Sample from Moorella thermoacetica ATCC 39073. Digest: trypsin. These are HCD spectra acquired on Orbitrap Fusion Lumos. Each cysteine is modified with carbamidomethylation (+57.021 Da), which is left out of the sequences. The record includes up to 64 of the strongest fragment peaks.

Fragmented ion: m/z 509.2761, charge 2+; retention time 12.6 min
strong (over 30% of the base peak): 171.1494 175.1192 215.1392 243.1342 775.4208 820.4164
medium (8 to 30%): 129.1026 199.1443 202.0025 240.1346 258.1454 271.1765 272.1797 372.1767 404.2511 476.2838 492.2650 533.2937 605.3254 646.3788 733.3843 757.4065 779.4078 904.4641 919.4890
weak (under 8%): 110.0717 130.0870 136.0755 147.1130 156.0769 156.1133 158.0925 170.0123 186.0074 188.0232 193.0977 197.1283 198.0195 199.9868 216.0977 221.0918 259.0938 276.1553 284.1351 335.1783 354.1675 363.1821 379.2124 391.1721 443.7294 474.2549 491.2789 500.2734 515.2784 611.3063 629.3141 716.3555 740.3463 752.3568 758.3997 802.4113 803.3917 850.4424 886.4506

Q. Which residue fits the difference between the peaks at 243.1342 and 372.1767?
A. Peak-to-peak difference 129.0425; matches glutamate (E), residue mass 129.0426.

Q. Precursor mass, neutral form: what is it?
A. 1016.538 Da, the result of (m/z minus 1.00728) times 2.

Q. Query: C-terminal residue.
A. Lysine, K.

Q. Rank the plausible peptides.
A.
1) LEELEKEK (0.99)

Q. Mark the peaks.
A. y1-H2O (129.1026), y1-NH3 (130.0870), y1 (147.1130), a2 (215.1392), b2 (243.1342), y2-H2O (258.1454), y2 (276.1553), b3-H2O (354.1675), b3 (372.1767), y6-H2O^2 (379.2124), y3 (404.2511), y7-H2O^2 (443.7294), parent-H2O^2 (500.2734), y4-H2O (515.2784), y4 (533.2937), y5 (646.3788), y6-H2O (757.4065), y6-NH3 (758.3997), y6 (775.4208), y7-H2O (886.4506), y7 (904.4641)

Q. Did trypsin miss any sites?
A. Missed after K6; count 1.

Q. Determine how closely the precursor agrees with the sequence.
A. The m/z calculates to 509.2768, so the error is -1.3 ppm.

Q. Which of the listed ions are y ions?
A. y1, y2, y3, y4, y5, y6 and y7.